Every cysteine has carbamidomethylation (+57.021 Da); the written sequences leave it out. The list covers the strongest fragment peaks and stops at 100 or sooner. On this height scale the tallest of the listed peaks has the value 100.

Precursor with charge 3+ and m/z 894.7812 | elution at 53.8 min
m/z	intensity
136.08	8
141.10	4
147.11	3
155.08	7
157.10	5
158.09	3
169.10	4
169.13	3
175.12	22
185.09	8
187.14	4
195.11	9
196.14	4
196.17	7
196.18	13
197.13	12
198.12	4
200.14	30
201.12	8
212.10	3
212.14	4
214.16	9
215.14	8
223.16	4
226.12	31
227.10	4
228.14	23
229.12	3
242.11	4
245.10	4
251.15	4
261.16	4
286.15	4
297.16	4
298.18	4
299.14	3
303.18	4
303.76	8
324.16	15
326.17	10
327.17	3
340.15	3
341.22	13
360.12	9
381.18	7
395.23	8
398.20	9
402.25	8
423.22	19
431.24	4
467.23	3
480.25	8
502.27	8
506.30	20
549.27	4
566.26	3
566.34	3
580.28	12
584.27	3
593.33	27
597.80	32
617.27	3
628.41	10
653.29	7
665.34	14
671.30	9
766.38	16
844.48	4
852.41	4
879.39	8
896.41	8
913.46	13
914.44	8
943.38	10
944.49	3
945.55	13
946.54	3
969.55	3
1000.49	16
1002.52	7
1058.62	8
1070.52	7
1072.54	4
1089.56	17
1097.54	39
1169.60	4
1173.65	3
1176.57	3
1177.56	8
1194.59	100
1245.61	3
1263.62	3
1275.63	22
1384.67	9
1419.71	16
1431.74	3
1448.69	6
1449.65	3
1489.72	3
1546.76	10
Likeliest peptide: LGPPEVPSSTGPGSPQPPSFTYAQQR - 99%
Modifications: none
Calculated mass: 2681.3085 Da
Mass error: +4.9 ppm
Intensity explained: 44%
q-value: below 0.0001
Neutral mass: 2681.322 Da
Residues whose order the peaks leave open: L1-V6, P7-S14, P15-Q16
Fragment assignments: y(10) at 1194.59, y(9) at 1097.54, y(10)++ at 597.80, b(6) at 593.33, y(1) at 175.12, internal-PPEV at 423.22, y(12) at 1419.71, y(8) at 1000.49, y(6) at 766.38, internal-PPE at 324.16, y(5) at 665.34, y(7) at 913.46, internal-PEV at 326.17, immonium Y at 136.08, y(10)-NH3 at 1177.56, y(4) at 502.27, internal-GPPE at 381.18, y(2)-NH3 at 286.15, y(9)++ at 549.27, y(2) at 303.18, internal-PGS at 242.11, y(3) at 431.24, b(14)-H2O at 1245.61, b(14) at 1263.62, y(1)-NH3 at 158.09, internal-GPGS at 299.14, internal-PGSPQ at 467.23, internal-GPG at 212.10, y(13)-NH3 at 1489.72

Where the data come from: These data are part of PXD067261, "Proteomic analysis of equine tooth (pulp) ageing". The sample analysed here came from Equus caballus. Proteins were digested with trypsin. Analysis was carried out on Q Exactive HF.